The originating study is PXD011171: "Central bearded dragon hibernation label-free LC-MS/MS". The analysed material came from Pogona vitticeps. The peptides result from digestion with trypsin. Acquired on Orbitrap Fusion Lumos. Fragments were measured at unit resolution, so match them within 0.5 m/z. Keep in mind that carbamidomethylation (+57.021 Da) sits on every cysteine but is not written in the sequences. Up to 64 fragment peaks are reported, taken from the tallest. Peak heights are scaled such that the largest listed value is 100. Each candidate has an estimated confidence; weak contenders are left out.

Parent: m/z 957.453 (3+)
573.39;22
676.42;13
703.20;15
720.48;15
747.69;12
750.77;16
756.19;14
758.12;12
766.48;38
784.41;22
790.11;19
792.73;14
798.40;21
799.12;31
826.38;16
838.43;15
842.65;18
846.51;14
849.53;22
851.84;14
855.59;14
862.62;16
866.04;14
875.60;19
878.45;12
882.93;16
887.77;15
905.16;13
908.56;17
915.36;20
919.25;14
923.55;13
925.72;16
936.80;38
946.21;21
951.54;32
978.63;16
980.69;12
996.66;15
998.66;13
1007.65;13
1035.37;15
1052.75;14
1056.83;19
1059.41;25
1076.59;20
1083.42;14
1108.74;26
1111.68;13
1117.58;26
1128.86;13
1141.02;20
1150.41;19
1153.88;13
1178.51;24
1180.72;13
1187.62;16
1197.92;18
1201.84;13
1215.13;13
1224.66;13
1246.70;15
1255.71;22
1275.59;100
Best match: PFGNTHNKYKM(+15.99)NFPAEEEFPDLTK (good)
Modified residues: oxidation on M11
Bond coverage: 9 of 23
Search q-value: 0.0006
Taxon: Pogona vitticeps
Neutral mass: 2869.337 Da
Order not fixed by the main ion series: P1-Y9, M11-F13, A15-E16, P20-D21, L22-K24
Assigned peaks:
m/z 573.39: y5
m/z 720.48: y6
m/z 849.53: y7
m/z 978.63: y8
m/z 1178.51: y10
m/z 1275.59: y11
m/z 842.65: y14^2
m/z 1059.41: b9
m/z 1187.62: b10
m/z 798.40: b13^2
m/z 1255.71: b21^2
m/z 878.45: b8-H2O
m/z 951.54: parent-H2O^3